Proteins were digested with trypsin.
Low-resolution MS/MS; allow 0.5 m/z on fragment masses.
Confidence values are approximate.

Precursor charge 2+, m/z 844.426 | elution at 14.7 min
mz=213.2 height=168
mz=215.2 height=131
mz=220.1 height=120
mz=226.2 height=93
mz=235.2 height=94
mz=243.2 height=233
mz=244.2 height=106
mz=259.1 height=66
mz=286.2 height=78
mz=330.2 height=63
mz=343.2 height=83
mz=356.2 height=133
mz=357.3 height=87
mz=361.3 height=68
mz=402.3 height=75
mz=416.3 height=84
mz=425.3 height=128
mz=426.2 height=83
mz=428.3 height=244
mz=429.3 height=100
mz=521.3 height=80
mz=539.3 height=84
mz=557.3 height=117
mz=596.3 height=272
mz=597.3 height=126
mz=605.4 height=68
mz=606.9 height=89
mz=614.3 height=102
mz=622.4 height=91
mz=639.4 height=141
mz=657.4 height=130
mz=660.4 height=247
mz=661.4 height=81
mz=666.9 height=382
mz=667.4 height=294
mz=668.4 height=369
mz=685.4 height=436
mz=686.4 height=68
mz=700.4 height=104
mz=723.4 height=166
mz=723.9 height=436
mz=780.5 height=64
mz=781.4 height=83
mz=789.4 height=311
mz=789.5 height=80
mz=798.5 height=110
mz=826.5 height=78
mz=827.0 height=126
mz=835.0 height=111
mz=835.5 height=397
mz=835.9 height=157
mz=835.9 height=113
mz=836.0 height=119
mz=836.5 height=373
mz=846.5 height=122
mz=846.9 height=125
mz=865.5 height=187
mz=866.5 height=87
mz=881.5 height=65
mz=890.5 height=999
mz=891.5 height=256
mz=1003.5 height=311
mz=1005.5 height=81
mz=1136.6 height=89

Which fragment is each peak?
m/z 402.3: y3
m/z 660.4: y5
m/z 789.4: y6
m/z 890.5: y7
m/z 1003.5: y8
m/z 666.9: y12²⁺
m/z 723.4: y13²⁺
m/z 243.2: b2
m/z 356.2: b3
m/z 557.3: b5
m/z 614.3: b6
m/z 685.4: b7
m/z 798.5: b8
m/z 286.2: y2-NH3
m/z 425.3: b4-H2O
m/z 539.3: b5-H2O
m/z 596.3: b6-H2O
m/z 667.4: b7-H2O
m/z 668.4: b7-NH3
m/z 780.5: b8-H2O
m/z 781.4: b8-NH3
m/z 881.5: b9-H2O
m/z 215.2: a2
m/z 657.4: a7
m/z 835.5: prec-H2O²⁺
m/z 661.4: y5 13C
m/z 686.4: b7 13C
m/z 891.5: y7 13C

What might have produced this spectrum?
ELLSNGAITEEEVQR 99%

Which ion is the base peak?
The signal at m/z 890.5 is annotated y7: the last 7 residues (TEEEVQR), charge 1+.